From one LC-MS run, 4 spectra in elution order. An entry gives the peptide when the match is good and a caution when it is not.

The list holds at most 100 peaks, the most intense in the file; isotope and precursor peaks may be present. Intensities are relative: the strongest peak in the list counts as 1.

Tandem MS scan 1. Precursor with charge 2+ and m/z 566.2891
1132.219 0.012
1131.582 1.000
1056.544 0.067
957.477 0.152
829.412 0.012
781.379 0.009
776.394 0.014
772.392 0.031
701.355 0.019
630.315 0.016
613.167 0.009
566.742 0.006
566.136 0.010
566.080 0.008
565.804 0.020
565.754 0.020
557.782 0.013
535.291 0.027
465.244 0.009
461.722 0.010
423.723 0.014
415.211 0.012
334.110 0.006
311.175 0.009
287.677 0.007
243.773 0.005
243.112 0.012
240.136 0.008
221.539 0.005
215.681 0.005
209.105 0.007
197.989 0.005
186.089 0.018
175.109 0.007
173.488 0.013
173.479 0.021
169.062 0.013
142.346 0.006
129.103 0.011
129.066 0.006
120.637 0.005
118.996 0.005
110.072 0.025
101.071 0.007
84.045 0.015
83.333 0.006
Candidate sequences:
  GQGIHHAAGQVG: high
Modified residues: none
Theoretical neutral mass: 1130.5581 Da
From protein: Suprabasin (SBSN, Q6UWP8)
Residues: 225-236
Species: Homo sapiens
Measured neutral mass: 1130.564 Da
Stretches of unproven order: G1-Q2
Ions assigned: 175.109 (y2) | 776.394 (y8) | 186.089 (b2) | 243.112 (b3) | 630.315 (b6) | 701.355 (b7) | 772.392 (b8) | 829.412 (b9) | 415.211 (b9^2+) | 957.477 (b10) | 1056.544 (b11) | 465.244 (y10-NH3^2+) | 169.062 (b2-NH3) | 557.782 (precursor-NH3^2+) | 1131.582 (precursor) | 84.045 (Imm-Q-NH3) | 101.071 (Imm-Q) | 110.072 (Imm-H)

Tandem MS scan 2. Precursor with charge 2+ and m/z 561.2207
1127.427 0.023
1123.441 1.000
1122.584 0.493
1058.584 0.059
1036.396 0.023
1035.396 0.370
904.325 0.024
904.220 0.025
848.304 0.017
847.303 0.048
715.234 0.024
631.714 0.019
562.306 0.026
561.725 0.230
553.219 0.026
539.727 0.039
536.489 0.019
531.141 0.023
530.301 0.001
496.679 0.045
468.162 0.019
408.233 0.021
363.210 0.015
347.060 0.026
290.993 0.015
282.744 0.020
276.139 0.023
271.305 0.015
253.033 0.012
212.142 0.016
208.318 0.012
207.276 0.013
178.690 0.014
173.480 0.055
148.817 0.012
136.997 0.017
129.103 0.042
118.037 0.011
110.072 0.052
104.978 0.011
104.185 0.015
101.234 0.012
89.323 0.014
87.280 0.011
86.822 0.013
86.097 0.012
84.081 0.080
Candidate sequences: unidentified
Measured neutral mass: 1120.427 Da

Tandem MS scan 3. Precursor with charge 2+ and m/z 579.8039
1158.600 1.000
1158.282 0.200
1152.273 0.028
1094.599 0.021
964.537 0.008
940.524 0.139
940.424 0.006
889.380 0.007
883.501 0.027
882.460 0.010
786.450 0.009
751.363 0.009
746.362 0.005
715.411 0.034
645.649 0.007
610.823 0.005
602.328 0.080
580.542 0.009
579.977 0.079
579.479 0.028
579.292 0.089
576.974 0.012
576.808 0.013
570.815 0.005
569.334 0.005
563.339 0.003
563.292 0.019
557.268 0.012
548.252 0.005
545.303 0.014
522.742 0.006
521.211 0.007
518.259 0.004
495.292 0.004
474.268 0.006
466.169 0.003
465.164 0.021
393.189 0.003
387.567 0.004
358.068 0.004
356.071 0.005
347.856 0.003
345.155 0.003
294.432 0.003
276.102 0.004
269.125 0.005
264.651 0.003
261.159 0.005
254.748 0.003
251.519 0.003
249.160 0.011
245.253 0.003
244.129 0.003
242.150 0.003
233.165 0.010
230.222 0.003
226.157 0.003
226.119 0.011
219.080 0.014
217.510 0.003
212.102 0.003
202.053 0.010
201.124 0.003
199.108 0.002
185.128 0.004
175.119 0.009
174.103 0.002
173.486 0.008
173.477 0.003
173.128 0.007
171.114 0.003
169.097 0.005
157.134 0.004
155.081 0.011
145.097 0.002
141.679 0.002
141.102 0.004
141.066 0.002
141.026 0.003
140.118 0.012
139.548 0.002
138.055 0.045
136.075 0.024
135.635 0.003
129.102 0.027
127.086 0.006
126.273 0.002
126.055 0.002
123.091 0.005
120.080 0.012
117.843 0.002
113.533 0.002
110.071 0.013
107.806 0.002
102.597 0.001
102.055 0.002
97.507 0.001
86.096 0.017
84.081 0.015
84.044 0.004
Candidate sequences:
  AM[Oxidation]GPALGAGIER: fairly high
Modified residues: oxidation on M2
Theoretical neutral mass: 1157.5863 Da
From protein: Heterogeneous nuclear ribonucleoprotein M (HNRNPM, P52272)
Residues: 595-606
Species: Homo sapiens
Measured neutral mass: 1157.593 Da
Stretches of unproven order: A1-M2, G9-E11
Ions assigned: 175.119 (y1) | 474.268 (y4) | 545.303 (y5) | 602.328 (y6) | 715.411 (y7) | 786.450 (y8) | 883.501 (y9) | 940.524 (y10) | 219.080 (b2) | 276.102 (b3) | 155.081 (b2-CH4SO) | 212.102 (b3-CH4SO) | 1158.600 (precursor) | 84.044 (Imm-E-H2O) | 86.096 (Imm-L/I) | 102.055 (Imm-E)

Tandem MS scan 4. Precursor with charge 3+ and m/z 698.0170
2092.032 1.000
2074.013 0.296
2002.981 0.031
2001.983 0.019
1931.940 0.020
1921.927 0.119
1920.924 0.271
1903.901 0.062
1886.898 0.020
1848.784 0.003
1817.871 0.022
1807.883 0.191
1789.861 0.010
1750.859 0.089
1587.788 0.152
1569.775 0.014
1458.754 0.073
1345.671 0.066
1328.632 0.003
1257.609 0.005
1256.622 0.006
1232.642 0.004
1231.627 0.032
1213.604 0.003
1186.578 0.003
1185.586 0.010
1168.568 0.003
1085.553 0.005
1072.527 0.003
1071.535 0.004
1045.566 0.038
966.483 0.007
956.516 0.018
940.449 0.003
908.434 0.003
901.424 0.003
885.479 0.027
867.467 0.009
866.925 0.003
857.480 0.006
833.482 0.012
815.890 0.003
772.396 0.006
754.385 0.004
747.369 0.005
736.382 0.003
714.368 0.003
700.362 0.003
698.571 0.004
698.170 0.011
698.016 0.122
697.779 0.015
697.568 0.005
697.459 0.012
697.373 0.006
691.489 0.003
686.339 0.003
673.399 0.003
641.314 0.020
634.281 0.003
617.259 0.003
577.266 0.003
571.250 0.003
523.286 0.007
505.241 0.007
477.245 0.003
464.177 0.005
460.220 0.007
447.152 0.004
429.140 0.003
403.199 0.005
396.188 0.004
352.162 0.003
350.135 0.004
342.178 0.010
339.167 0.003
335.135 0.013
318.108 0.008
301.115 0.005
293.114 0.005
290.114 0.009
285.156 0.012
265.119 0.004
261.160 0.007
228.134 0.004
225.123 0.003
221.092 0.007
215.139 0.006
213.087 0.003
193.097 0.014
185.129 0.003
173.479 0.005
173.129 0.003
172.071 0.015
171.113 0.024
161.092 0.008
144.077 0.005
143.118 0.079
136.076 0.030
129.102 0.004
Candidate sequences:
  GLNGYELNGEPDRKTSSIAA: high
Modified residues: none
Theoretical neutral mass: 2091.0233 Da
From protein: Homeobox protein aristaless-like 4 (ALX4, Q9H161)
Residues: 376-395
Species: Homo sapiens
Measured neutral mass: 2091.029 Da
Stretches of unproven order: G1-L2, G9-E10, P11-D12, R13-I18
Ions assigned: 161.092 (y2) | 833.482 (y8) | 1045.566 (y10) | 523.286 (y10^2+) | 1231.627 (y12) | 1345.671 (y13) | 1458.754 (y14) | 1587.788 (y15) | 1750.859 (y16) | 1807.883 (y17) | 641.314 (y18^3+) | 171.113 (b2) | 285.156 (b3) | 342.178 (b4) | 505.241 (b5) | 634.281 (b6) | 747.369 (b7) | 1931.940 (b18) | 966.483 (b18^2+) | 2002.981 (b19) | 1328.632 (y13-NH3) | 1569.775 (y15-H2O) | 866.925 (y16-H2O^2+) | 1789.861 (y17-H2O) | 1903.901 (y18-H2O) | 617.259 (b6-NH3) | 901.424 (b17-NH3^2+) | 143.118 (a2) | 477.245 (a5) | 698.016 (precursor^3+) | 2092.032 (precursor) | 301.115 (int NGE) | 335.135 (int NGY) | 350.135 (int GYE) | 464.177 (int NGYE) | 136.076 (Imm-Y)

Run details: Source organism: Homo sapiens. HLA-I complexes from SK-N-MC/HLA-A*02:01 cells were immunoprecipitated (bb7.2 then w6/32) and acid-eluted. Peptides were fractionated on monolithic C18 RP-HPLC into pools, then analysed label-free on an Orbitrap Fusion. Conditions of this sample: run type: fraction series; strain: SK-N-MC expressing HLA-A*02:01; material: cells; health: Ewing sarcoma; treatment: untreated; extract: HLA class I peptides (bb7.2 immunoprecipitation); fraction: 7. There was no protease digestion in this experiment. Acquisition was done on Orbitrap Fusion.